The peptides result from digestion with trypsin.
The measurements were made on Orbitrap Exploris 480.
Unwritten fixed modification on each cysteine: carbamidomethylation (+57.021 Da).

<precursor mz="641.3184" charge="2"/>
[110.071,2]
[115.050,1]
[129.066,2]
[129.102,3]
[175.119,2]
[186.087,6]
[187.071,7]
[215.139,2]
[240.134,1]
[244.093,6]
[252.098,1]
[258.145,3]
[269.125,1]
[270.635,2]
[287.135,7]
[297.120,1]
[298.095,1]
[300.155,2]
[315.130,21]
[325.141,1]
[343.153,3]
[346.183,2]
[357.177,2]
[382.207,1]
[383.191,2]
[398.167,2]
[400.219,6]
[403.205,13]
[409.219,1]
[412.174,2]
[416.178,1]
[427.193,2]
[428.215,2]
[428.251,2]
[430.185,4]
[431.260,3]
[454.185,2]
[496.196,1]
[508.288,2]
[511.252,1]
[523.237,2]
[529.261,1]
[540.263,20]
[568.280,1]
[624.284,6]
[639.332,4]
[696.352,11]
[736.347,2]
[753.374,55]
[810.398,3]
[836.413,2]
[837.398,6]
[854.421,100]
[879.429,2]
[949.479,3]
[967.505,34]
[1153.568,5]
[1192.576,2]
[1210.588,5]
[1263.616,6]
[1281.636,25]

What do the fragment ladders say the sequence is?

Precursor m/z 641.3184 at 2+ works out to 1280.622 Da neutral mass.

y ions in order from the C-terminus, measured from water plus a proton (19.018):
y1 175.119: +156.101 = R
y3 346.183: +171.064 = a gap that could be G + N
y4 403.205: +57.022 = G
y5 540.263: +137.058 = H
y6 639.332: +99.069 = V
y7 696.352: +57.020 = G
y8 753.374: +57.022 = G
y9 854.421: +101.047 = T
y10 967.505: +113.084 = L/I
y(n) 1153.568: +186.063 = a gap that could be W, or A + D, or E + G
y(n) 1210.588: +57.020 = G
From: last y ion; to: whole peptide (MH+); difference: 71.04 = A

b ladder from the N-terminus, baseline proton = 1.007:
b(n) 129.066: +128.059 = a gap that could be Q, or A + G
b(n) 186.087: +57.021 = G
b(n) 315.130: +129.043 = E
b(n) 428.215: +113.085 = L/I
b(n) 529.261: +101.046 = T
b(n) 879.429: +350.168 = a stretch of undetermined residues

Together the steps give AGGELTGGVHG<171.064>R, with each open stretch written as its mass. Any L could be I.

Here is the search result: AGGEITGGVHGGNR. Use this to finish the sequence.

171.064 = GN (calculated 171.064)
Total: 1280.622 Da calculated, 1280.622 Da from the precursor.

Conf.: confident
Peak labels: 110.071 = Imm-H | 115.050 = internal GG | 129.066 = b2 | 175.119 = y1 | 186.087 = b3 | 187.071 = internal GE | 215.139 = internal IT | 244.093 = internal GGE | 287.135 = a4 | 297.120 = b4-18 | 300.155 = internal GEI | 315.130 = b4 | 346.183 = y3 | 357.177 = internal GGEI | 400.219 = a5 | 403.205 = y4 | 428.215 = b5 | 511.252 = b6-18 | 523.237 = y5-17 | 529.261 = b6 | 540.263 = y5 | 639.332 = y6 | 696.352 = y7 | 736.347 = y8-17 | 753.374 = y8 | 836.413 = y9-18 | 837.398 = y9-17 | 854.421 = y9 | 879.429 = b10 | 967.505 = y10 | 1153.568 = y12 | 1192.576 = y13-18 | 1210.588 = y13 | 1281.636 = precursor